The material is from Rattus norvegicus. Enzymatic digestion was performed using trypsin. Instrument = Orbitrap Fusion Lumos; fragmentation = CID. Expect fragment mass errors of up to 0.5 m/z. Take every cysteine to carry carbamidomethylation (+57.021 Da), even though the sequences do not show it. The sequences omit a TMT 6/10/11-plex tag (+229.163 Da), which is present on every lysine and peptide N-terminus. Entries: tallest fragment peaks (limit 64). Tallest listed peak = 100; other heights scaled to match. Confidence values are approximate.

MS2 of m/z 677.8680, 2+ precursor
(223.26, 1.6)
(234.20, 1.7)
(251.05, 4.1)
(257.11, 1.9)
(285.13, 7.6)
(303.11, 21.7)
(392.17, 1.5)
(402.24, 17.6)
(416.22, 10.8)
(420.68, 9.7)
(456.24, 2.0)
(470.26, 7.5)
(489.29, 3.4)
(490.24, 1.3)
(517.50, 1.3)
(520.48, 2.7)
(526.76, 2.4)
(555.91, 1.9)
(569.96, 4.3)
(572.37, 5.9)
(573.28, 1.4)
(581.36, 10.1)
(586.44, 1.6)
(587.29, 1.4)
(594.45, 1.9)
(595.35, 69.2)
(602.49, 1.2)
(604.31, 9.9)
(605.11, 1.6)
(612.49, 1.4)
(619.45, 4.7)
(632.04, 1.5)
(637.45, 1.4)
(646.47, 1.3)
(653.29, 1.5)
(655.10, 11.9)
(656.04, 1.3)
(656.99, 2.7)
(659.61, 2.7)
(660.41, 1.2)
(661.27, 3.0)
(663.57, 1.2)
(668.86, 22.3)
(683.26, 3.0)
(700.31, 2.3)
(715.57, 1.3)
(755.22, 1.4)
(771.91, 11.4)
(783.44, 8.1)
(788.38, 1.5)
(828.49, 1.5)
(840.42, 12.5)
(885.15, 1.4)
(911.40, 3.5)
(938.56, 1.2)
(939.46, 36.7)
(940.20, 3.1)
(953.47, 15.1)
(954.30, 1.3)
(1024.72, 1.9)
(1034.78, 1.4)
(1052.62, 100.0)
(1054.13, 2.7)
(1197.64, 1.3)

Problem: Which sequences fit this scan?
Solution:
1) GDGPVQGVIHF (prob. 0.99)

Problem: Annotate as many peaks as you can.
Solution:
  303.11 y2
  416.22 y3
  572.37 y5
  700.31 y6
  953.47 y9
  402.24 b2
  783.44 b6
  840.42 b7
  939.46 b8
  1052.62 b9
  595.35 b10²⁺
  285.13 y2-H2O
  683.26 y6-NH3
  911.40 a8
  668.86 prec-H2O²⁺
  573.28 y5+i
  954.30 y9+i

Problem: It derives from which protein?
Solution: Superoxide dismutase [Cu-Zn] (Sod1, P07632), residues 11 to 21; it is shared, with other genes numbering 1.

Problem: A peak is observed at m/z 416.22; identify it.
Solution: The peak at m/z 416.22 is assigned to y3, which represents the last 3 residues (IHF), charge 1+.

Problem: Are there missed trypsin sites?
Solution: No, none.